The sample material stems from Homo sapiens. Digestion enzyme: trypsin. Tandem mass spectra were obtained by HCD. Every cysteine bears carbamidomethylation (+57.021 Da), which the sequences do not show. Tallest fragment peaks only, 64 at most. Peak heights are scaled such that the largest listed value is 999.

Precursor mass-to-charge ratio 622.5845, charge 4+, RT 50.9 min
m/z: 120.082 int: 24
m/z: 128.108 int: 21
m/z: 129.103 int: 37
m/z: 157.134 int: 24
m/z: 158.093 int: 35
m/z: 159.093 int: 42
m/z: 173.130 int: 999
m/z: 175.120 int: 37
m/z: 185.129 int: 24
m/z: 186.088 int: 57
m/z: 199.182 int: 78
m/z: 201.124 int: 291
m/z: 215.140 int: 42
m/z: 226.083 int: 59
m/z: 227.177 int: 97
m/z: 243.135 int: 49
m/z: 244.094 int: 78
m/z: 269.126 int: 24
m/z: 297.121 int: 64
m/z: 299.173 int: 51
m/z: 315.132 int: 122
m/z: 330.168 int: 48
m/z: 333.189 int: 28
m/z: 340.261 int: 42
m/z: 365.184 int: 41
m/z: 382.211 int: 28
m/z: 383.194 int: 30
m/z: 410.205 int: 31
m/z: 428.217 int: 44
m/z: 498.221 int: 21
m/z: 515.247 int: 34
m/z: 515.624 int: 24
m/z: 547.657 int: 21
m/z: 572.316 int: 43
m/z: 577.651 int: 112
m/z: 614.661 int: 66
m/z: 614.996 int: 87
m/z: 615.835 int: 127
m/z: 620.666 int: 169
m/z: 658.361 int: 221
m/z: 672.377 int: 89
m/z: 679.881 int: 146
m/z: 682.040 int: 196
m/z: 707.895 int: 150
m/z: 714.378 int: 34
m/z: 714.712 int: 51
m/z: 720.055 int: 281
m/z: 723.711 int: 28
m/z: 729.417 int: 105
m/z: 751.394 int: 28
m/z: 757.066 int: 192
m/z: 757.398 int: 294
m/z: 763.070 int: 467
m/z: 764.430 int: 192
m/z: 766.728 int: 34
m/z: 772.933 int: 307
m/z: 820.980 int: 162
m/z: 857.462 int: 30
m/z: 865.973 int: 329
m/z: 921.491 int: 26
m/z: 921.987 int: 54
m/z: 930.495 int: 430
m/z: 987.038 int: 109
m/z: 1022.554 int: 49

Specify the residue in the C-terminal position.
It is arginine (R).

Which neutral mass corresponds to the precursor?
Take the m/z, subtract 1.00728, multiply what remains by 4, and you get 2486.309 Da.

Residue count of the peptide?
The peptide is 22 residues long.

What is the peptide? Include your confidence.
  SLENAIEWSVKSGQIRNLESAR, probability 99%

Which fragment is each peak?
173.130: a2; 763.070: y20+++; 930.495: y16++; 865.973: y15++; 772.933: y14++; 201.124: b2; 720.055: y19+++; 658.361: y17+++; 682.040: y18+++; 620.666: y16+++; 679.881: y12++; 615.835: y11++; 315.132: internal-ENA; 577.651: y15+++; 987.038: y17++; 729.417: y13++; 244.094: internal-EN; 297.121: internal-ENA-H2O; 226.083: internal-EN-H2O; 186.088: internal-NA; 921.987: y16-NH3++; 299.173: internal-NAI; 243.135: internal-LE; 1022.554: y18++; 330.168: b3; 428.217: internal-LENA; 572.316: y10++; 159.093: imm W; 215.140: internal-LE-CO; 175.120: y1; 158.093: y1-NH3; 515.247: b5; 857.462: y15-NH3++; 333.189: y3; 921.491: y16-H2O++; 515.624: y14+++; 157.134: internal-AI-CO; 185.129: internal-AI; 498.221: b5-NH3

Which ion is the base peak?
mz=173.130; ion=a2; description=the first 2 residues (SL), charge 1+, minus CO